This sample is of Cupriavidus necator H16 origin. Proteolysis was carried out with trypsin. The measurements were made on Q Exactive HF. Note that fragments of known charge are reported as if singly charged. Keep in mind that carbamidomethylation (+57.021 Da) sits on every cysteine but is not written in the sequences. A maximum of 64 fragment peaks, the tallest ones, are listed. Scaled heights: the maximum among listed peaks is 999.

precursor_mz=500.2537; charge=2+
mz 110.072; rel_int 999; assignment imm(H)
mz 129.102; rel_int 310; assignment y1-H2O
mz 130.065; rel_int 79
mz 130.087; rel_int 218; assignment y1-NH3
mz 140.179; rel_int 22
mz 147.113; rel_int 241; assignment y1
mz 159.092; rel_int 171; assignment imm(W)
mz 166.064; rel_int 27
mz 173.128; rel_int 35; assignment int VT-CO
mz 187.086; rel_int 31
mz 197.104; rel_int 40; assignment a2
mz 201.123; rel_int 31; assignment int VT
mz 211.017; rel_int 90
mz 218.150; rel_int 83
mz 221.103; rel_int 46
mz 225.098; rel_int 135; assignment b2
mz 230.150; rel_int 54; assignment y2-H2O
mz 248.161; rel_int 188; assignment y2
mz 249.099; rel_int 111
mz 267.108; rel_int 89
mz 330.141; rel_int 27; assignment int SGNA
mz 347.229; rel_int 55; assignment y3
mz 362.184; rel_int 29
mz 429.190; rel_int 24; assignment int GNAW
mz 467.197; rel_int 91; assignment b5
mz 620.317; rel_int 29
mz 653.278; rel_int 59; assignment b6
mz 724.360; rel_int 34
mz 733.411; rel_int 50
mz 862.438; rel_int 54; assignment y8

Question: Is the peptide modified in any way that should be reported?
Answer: No modification to report.

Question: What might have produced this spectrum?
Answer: {"HSGNAWVTK": "confident"}

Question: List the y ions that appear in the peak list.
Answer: y1, y2, y3 and y8.